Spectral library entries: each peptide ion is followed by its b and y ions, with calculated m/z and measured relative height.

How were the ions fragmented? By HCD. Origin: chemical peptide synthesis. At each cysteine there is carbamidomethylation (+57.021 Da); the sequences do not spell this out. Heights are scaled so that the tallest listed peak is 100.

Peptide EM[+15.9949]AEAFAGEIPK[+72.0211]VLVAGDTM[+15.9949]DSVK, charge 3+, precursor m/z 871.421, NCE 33
147.113 100 y1
277.085 15 b2
298.141 18 y5(2+)
774.403 21 y14(2+)
868.372 64 y8
939.409 50 y9
952.372 18 b9
1038.477 44 y10
1065.456 32 b10
1151.561 24 y11

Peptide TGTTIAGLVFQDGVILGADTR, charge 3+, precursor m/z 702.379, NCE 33
175.119 100 y1
276.167 63 y2
519.252 82 y5
632.336 55 y6
745.420 57 y7
901.510 11 y9
1016.537 11 y10

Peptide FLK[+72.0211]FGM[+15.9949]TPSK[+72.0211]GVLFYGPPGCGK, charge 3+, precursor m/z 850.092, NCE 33
147.113 19 y1
204.134 7 y2
261.160 12 b2
421.186 6 y4
461.276 40 b3
549.270 7 b9(2+)
608.344 9 b4
672.313 100 y7
812.401 5 b6
913.449 19 b7
1097.534 19 b9
1354.671 13 b11

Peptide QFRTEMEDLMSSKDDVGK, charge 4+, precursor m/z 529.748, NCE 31
147.113 100 y1
204.134 70 y2
303.203 50 y3
360.518 4 y10(3+)
374.695 5 y7(2+)
418.211 71 y8(2+)
483.732 37 y9(2+)
519.221 10 b8(2+)
533.257 36 y5
533.283 3 b4
540.274 21 y10(2+)
562.252 1 y15(3+)
597.787 25 y11(2+)
605.263 2 b15(3+)
614.285 26 y16(3+)
638.285 4 b16(3+)
661.352 26 y6
662.308 45 y12(2+)
662.326 45 b5
663.308 15 y17(3+)
727.829 1 y13(2+)
728.316 11 b12(2+)
748.384 23 y7
792.350 1 y14(2+)
792.363 1 b13(2+)
835.416 45 y8
907.390 1 b15(2+)
922.409 5 b7
966.456 24 y9
1079.540 1 y10

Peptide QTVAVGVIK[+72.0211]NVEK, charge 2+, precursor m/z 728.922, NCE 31
147.113 26 y1
230.114 41 b2
276.155 6 y2
329.182 28 b3
400.219 24 b4
401.737 2 y6(2+)
479.782 1 y8(2+)
489.267 1 y4
499.287 8 b5
541.814 1 b10(2+)
556.309 4 b6
655.377 2 b7
689.383 31 y5
768.461 9 b8
802.467 28 y6
901.535 16 y7
958.557 100 y8
1057.625 31 y9
1128.662 34 y10
1227.731 13 y11
1328.778 3 y12

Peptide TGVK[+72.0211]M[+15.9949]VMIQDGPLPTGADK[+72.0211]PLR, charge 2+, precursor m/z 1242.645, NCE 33
159.076 7 b2
175.119 57 y1
258.145 11 b3
385.256 21 y3
458.261 41 b4
585.372 94 y4
605.296 30 b5
704.365 29 b6
828.457 25 y7
835.405 23 b7
948.489 9 b8
1026.558 100 y9
1236.695 26 y11
1293.716 89 y12
1408.743 34 y13
1536.802 36 y14
1649.886 23 y15
1780.926 14 y16
1879.995 13 y17

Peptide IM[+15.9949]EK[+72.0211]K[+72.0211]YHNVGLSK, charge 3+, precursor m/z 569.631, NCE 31
147.113 57 y1
234.145 100 y2
261.127 47 b2
347.229 12 y3
377.714 11 y7(2+)
390.169 8 b3
404.250 45 y4
459.246 7 y8(2+)
503.319 20 y5
545.766 6 b7(2+)
559.304 29 y9(2+)
590.285 11 b4
602.787 14 b8(2+)
617.362 40 y6
652.321 4 b9(2+)
659.362 52 y10(2+)
680.832 10 b10(2+)
723.883 78 y11(2+)
737.374 1 b11(2+)
754.421 45 y7
780.890 1 b12(2+)
790.401 5 b5
797.401 99 y12(2+)
917.484 37 y8
953.465 4 b6
1090.524 1 b7
1117.600 32 y9
1317.716 3 y10
1360.657 5 b10

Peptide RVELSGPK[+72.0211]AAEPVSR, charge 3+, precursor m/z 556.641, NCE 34
175.119 17 y1
229.640 12 y4(2+)
256.177 1 b2
262.151 10 y2
361.219 6 y3
370.208 1 b7(2+)
385.219 9 b3
458.272 100 y4
465.256 1 y8(2+)
470.267 9 b8(2+)
498.303 7 b4
505.785 4 b9(2+)
513.783 18 y9(2+)
541.304 1 b10(2+)
542.293 1 y10(2+)
585.336 11 b5
587.315 30 y5
642.351 51 y12(2+)
642.357 51 b6
658.352 68 y6
729.389 90 y7
739.410 7 b7
929.505 19 y8
939.526 17 b8
1010.563 9 b9
1026.558 1 y9
1081.600 4 b10
1083.579 2 y10
1210.643 3 b11